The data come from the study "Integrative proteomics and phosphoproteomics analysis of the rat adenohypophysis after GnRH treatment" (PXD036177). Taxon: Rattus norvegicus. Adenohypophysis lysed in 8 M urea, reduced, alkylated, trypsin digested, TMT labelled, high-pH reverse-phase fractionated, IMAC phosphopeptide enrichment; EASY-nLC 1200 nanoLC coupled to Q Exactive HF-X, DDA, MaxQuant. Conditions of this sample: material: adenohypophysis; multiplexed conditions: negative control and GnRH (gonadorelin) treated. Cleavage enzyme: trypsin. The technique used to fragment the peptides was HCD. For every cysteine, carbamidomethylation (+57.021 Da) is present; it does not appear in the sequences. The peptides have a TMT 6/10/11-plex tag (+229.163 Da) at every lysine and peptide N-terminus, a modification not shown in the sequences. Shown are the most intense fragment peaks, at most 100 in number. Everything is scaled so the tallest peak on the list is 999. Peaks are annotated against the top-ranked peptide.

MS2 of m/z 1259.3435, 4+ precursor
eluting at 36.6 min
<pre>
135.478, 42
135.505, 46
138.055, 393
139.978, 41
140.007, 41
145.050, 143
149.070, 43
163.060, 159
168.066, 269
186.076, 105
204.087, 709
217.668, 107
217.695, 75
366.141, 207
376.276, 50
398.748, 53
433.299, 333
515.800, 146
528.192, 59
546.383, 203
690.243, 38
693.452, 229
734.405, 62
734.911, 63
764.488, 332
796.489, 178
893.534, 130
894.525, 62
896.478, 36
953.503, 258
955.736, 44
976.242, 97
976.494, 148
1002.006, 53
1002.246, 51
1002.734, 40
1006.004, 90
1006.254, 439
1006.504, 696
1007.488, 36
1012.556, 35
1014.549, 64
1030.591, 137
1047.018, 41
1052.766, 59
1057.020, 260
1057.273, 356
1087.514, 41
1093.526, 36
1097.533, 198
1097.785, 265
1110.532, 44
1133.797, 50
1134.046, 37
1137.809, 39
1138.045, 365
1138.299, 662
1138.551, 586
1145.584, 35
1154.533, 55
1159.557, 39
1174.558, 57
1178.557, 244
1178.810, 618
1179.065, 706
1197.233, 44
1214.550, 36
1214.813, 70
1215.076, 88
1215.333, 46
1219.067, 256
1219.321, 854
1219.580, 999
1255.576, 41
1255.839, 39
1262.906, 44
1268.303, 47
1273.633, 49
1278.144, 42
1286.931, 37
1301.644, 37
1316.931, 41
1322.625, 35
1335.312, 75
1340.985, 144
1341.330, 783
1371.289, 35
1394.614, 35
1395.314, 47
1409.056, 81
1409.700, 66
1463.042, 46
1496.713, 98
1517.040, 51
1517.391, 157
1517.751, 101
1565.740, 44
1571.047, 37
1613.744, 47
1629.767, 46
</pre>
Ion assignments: 376.276 -> y(1) | 433.299 -> y(2) | 546.383 -> y(3) | 693.452 -> y(4) | 764.488 -> y(5) | 893.534 -> y(6) | 1030.591 -> y(7) | 515.800 -> y(7)++ | 796.489 -> b(5) | 398.748 -> b(5)++ | 1012.556 -> b(7) | 734.405 -> b(11)++ | 953.503 -> b(15)++ | 1002.006 -> b(16)-NH3++ | 138.055 -> ox HexNAc fragment | 168.066 -> ox HexNAc-2H2O | 186.076 -> ox HexNAc-H2O | 204.087 -> ox HexNAc | 366.141 -> ox HexHexNAc | 528.192 -> ox Hex2HexNAc | 1006.004 -> Y1++++ | 1137.809 -> Y4++++ | 734.911 -> b(11)++ M+1
Peptide call: VVRPDSELGERPPEDN(+1216.42)QSFQYDHEAFLGK
Confidence: highly likely
Mods: an N-glycan of composition HexNAc2Hex5 on N16
Theoretical neutral mass: 5033.3342 Da
Precursor mass error: +2.1 ppm
Cleavages seen: 11 of 28
Observed mass: 5033.345 Da
Residues whose order the peaks leave open: V1-D5, S6-E7, L8-R11, P12-D15, N16-D22